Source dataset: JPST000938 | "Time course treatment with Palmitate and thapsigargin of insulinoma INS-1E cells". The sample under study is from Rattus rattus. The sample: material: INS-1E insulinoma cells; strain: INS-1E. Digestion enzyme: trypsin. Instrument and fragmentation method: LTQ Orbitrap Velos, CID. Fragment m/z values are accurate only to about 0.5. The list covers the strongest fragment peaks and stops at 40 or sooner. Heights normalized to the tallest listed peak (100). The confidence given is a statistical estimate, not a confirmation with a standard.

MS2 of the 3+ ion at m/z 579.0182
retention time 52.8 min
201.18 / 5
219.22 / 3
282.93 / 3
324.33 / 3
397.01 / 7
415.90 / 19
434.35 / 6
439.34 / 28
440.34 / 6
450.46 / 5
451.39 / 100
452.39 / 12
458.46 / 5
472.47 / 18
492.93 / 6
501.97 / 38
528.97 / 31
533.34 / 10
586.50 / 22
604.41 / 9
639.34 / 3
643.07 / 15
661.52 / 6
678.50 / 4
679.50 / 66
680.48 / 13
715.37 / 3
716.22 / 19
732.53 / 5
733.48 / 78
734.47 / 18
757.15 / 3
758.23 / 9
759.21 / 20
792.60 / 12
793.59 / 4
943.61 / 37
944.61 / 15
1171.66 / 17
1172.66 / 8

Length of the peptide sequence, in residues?
Residues: 10.

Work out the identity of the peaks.
451.39 (y1 +K[iTRAQ8plex]); 282.93 (y2(2+) +L); 679.50 (y3 +D); 792.60 (y4 +L); 397.01 (y4(2+)); 501.97 (y6(2+) +PL); 434.35 (b1 +[iTRAQ8plex]-E); 533.34 (b2 +V); 604.41 (b3 +A); 733.48 (b4 +E); 415.90 (b5(2+) +P); 943.61 (b6 +L); 472.47 (b6(2+)); 528.97 (b7(2+) +L); 1171.66 (b8 +D); 643.07 (b9(2+) +L); 661.52 (y3-18); 492.93 (y6-18(2+)); 715.37 (b4-18); 586.50 (b8(2+) or b3-18); 452.39 (y1 M+1); 680.48 (y3 M+1); 734.47 (b4 M+1); 793.59 (y4 M+1); 944.61 (b6 M+1); 1172.66 (b8 M+1)

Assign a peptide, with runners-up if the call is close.
[iTRAQ8plex]-EVAEPLLDLK[iTRAQ8plex] [99%]

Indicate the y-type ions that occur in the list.
y1, y2, y3, y4 and y6.

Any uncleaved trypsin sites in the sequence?
None present.

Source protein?
Formin homology 2 domain containing 3 (Fhod3, F1LRX2, Rattus norvegicus), residues 1218 to 1227; number of other genes with the same peptide: 1.

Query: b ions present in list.
b1, b2, b3, b4, b5, b6, b7, b8 and b9.